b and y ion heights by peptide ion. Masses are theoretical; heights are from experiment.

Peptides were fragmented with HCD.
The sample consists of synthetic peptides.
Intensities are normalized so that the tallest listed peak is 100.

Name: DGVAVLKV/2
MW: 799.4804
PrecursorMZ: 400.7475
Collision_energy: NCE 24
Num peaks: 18
118.086 6 y(1)
173.056 12 b(2)
229.670 1 y(4)²⁺
246.181 20 y(2)
265.189 2 y(5)²⁺
272.124 33 b(3)
314.723 8 y(6)²⁺
342.208 1 b(7)²⁺
343.161 12 b(4)
343.234 1 y(7)²⁺
359.265 20 y(3)
442.230 8 b(5)
458.334 23 y(4)
529.371 100 y(5)
555.314 4 b(6)
628.439 5 y(6)
683.409 1 b(7)
685.461 1 y(7)

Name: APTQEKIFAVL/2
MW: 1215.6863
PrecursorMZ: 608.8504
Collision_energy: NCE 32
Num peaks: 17
132.102 41 y(1)
169.097 24 b(2)
231.170 48 y(2)
270.145 8 b(3)
398.203 10 b(4)
458.250 21 b(8)²⁺
527.246 23 b(5)
543.303 12 b(10)²⁺
573.332 13 y(10)²⁺
655.341 19 b(6)
690.455 4 y(6)
768.425 32 b(7)
915.493 35 b(8)
947.556 8 y(8)
986.531 100 b(9)
1048.604 14 y(9)
1085.599 20 b(10)

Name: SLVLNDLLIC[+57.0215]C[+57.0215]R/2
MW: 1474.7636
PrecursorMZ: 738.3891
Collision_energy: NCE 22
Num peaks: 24
175.119 5 y(1)
201.123 41 b(2)
300.192 72 b(3)
335.150 15 y(2)
413.276 22 b(4)
495.180 100 y(3)
527.319 8 b(5)
532.255 3 y(8)²⁺
588.797 26 y(9)²⁺
608.264 81 y(4)
638.331 36 y(10)²⁺
642.346 13 b(6)
694.873 1 y(11)²⁺
721.348 57 y(5)
755.430 13 b(7)
834.432 26 y(6)
868.514 19 b(8)
949.459 31 y(7)
981.598 14 b(9)
1063.502 69 y(8)
1141.629 3 b(10)
1176.586 51 y(9)
1275.655 11 y(10)
1301.659 1 b(11)

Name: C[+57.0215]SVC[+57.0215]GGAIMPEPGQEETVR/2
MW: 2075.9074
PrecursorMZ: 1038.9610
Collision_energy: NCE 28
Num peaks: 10
175.119 4 y(1)
633.320 4 y(5)
692.249 8 b(7)
805.333 18 b(8)
915.453 37 y(8)
936.374 15 b(9)
1141.548 100 y(10)
1272.589 55 y(11)
1385.673 15 y(12)
1570.753 4 y(15)

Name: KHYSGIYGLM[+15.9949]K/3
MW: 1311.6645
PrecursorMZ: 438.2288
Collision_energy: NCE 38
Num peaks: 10
147.113 100 y(1)
266.161 34 b(2)
294.148 57 y(2)
399.215 7 y(7)²⁺
407.232 57 y(3)
429.224 20 b(3)
464.254 66 y(4)
573.278 33 b(5)
627.317 30 y(5)
686.362 20 b(6)

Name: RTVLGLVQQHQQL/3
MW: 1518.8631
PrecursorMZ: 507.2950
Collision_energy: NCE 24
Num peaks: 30
132.102 12 y(1)
235.658 1 b(4)²⁺
260.160 2 y(2)
264.169 2 b(5)²⁺
320.711 12 b(6)²⁺
327.172 1 y(5)²⁺
357.224 4 b(3)
370.245 12 b(7)²⁺
388.219 2 y(3)
391.201 7 y(6)²⁺
434.274 2 b(8)²⁺
440.735 8 y(7)²⁺
470.309 4 b(4)
497.277 1 y(8)²⁺
498.303 13 b(9)²⁺
525.278 8 y(4)
527.330 45 b(5)
566.833 3 b(10)²⁺
630.862 17 b(11)²⁺
631.864 4 y(11)²⁺
640.414 100 b(6)
653.337 11 y(5)
694.891 32 b(12)²⁺
739.482 19 b(7)
781.395 20 y(6)
867.541 2 b(8)
880.464 5 y(7)
995.600 1 b(9)
1050.569 1 y(9)
1132.659 1 b(10)

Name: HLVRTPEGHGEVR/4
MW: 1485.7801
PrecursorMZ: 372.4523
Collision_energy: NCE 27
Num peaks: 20
175.119 18 y(1)
251.150 23 b(2)
253.664 6 b(4)²⁺
274.187 31 y(2)
294.147 7 y(8)³⁺
299.159 16 y(5)²⁺
304.187 7 b(5)²⁺
327.670 22 y(6)²⁺
343.186 46 b(9)³⁺
362.193 14 b(10)³⁺
403.230 18 y(3)
405.207 14 b(11)³⁺
412.886 38 y(11)³⁺
417.235 16 b(7)²⁺
440.717 21 y(8)²⁺
445.746 59 b(8)²⁺
450.581 100 y(12)³⁺
460.251 94 y(4)
491.241 5 y(9)²⁺
514.275 5 b(9)²⁺

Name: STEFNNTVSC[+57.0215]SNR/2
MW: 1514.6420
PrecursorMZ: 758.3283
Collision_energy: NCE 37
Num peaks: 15
175.119 15 y(1)
189.087 14 b(2)
289.162 6 y(2)
318.130 14 b(3)
376.194 14 y(3)
465.198 1 b(4)
536.225 20 y(4)
579.241 1 b(5)
623.257 100 y(5)
722.325 54 y(6)
823.373 43 y(7)
937.416 40 y(8)
1051.458 47 y(9)
1198.527 26 y(10)
1327.570 6 y(11)

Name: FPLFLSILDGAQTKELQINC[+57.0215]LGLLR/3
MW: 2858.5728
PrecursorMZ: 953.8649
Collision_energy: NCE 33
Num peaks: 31
175.119 20 y(1)
245.128 4 b(2)
288.203 9 y(2)
358.213 100 b(3)
401.287 5 y(3)
458.309 22 y(4)
505.281 4 b(4)
571.393 10 y(5)
600.350 3 y(10)²⁺
618.365 9 b(5)
728.919 5 y(12)²⁺
731.423 18 y(6)
779.443 7 y(13)²⁺
843.472 10 y(14)²⁺
845.466 45 y(7)
878.991 6 y(15)²⁺
907.501 37 y(16)²⁺
958.550 35 y(8)
965.015 24 y(17)²⁺
1021.557 19 y(18)²⁺
1065.086 62 b(19)²⁺
1086.609 37 y(9)
1121.615 41 y(20)²⁺
1199.693 30 y(10)
1251.691 14 y(22)²⁺
1328.735 32 y(11)
1456.830 11 y(12)
1557.878 13 y(13)
1685.937 4 y(14)
1813.995 4 y(16)
1929.022 3 y(17)

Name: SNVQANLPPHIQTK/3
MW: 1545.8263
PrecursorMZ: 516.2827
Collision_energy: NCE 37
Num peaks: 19
147.113 11 y(1)
202.082 89 b(2)
248.160 9 y(2)
301.151 16 b(3)
313.685 7 y(5)²⁺
362.211 14 y(6)²⁺
376.219 9 y(3)
410.737 40 y(7)²⁺
467.279 1 y(8)²⁺
489.303 14 y(4)
559.819 2 y(10)²⁺
614.289 1 b(6)
626.362 22 y(5)
723.415 40 y(6)
820.468 100 y(7)
933.552 6 y(8)
1047.595 5 y(9)
1058.538 2 b(10)
1118.632 6 y(10)

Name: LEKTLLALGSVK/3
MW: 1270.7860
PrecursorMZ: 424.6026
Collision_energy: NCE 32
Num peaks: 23
147.113 31 y(1)
195.621 1 y(4)²⁺
243.134 13 b(2)
246.181 22 y(2)
252.163 6 y(5)²⁺
287.682 1 y(6)²⁺
293.184 1 b(5)²⁺
333.213 16 y(3)
349.726 1 b(6)²⁺
371.229 8 b(3)
385.245 1 b(7)²⁺
390.235 100 y(4)
472.277 13 b(4)
503.319 63 y(5)
515.337 3 y(10)²⁺
574.356 80 y(6)
579.858 1 y(11)²⁺
585.361 20 b(5)
687.440 14 y(7)
698.445 7 b(6)
769.482 8 b(7)
800.524 6 y(8)
901.572 8 y(9)